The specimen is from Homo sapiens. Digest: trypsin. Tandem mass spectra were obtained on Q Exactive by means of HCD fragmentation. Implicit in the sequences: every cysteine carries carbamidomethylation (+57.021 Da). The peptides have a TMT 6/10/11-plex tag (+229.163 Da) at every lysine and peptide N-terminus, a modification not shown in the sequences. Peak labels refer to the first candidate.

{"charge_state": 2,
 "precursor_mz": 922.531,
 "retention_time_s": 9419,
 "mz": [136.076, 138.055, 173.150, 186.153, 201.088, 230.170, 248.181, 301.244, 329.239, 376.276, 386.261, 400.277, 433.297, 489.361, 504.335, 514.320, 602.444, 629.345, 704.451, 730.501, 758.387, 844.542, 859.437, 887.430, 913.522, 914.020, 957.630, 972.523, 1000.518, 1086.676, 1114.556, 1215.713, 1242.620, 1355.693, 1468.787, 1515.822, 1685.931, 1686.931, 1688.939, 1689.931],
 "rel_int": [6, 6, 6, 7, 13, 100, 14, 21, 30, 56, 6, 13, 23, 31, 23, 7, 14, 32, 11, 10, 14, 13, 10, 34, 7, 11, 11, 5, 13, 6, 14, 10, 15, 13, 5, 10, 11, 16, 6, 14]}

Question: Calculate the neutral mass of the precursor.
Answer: It comes to 1843.047 Da, via (m/z − 1.00728) × 2.

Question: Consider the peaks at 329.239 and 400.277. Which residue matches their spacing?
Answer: Gap 71.038: alanine (A), residue mass 71.037.

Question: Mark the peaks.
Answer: 376.276 y1+ +K, 489.361 y2+ +L, 602.444 y3+ +L, 730.501 y4+ +Q, 844.542 y5+ +N, 957.630 y6+ +L, 1086.676 y7+ +E, 1215.713 y8+ +E, 1515.822 y11+ +AND, 329.239 b1+ +V, 400.277 b2+ +A, 514.320 b3+ +N, 629.345 b4+ +D, 758.387 b5+ +E, 887.430 b6+ +E, 1000.518 b7+ +L, 1114.556 b8+ +N, 1242.620 b9+ +Q, 1355.693 b10+ +L, 1468.787 b11+ +L, 301.244 a1+, 859.437 a6+, 972.523 a7+, 913.522 p-H2O++, 914.020 p-NH3++, 230.170 intact tag

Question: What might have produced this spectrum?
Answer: VANDEELNQLLK
Match confidence: 99%
Lower-ranked matches: n/a

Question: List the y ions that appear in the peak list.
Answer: y1, y2, y3, y4, y5, y6, y7, y8 and y11.